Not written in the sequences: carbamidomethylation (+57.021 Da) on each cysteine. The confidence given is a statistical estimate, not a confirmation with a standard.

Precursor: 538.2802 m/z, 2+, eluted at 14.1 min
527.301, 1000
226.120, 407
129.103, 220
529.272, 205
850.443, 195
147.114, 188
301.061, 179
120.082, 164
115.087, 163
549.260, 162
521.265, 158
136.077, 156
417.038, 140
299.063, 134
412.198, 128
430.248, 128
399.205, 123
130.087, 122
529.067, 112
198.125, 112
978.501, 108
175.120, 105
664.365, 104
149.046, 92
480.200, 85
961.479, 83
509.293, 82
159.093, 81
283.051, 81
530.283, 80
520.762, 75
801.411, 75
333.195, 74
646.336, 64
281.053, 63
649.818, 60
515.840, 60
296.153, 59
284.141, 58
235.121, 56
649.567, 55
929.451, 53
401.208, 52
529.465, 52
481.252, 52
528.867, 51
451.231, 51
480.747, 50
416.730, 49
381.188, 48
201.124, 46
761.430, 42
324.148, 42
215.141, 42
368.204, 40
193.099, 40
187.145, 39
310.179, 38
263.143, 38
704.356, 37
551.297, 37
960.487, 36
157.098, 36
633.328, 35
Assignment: PQWHPPWK
Probability: 0.99
Other contenders: none
PTMs: none
Molecular formula: C54H70N14O10
Calculated mass: 1074.5399 Da
Explained intensity: 56%
Bonds covered: 7 of 7
Protein match: Pleiotropic regulator 1 (PLRG1, O43660)
Position in protein: 188-195
Organism: Homo sapiens
Annotation: y(4) at 527.301, b(2) at 226.120, y(1)-18 at 129.103, prec-18^2+ at 529.272, y(6) at 850.443, y(1) at 147.114, b(4) at 549.260, a(4) at 521.265, b(3) at 412.198, y(3) at 430.248, y(1)-17 at 130.087, a(2) at 198.125, y(7) at 978.501, y(5) at 664.365, y(7)-17 at 961.479, y(4)-18 at 509.293, imm(W) at 159.093, y(2) at 333.195, int WH-28 at 296.153, int PW at 284.141, int HP at 235.121, b(7) at 929.451, int WH at 324.148

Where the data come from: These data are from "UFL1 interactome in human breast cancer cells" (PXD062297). The biological source of the sample is Homo sapiens. Experimental condition: strain: MDA-MB-231; material: cells; genotype: stable expression of Flag-UFL1; treatment: MG132; anti-Flag pull-down of Flag-UFL1; time: 6 h MG132; extract: anti-Flag immunoprecipitate, in-gel tryptic digest. The proteins were cleaved with trypsin. Fragment spectra were generated by HCD and measured on Q Exactive.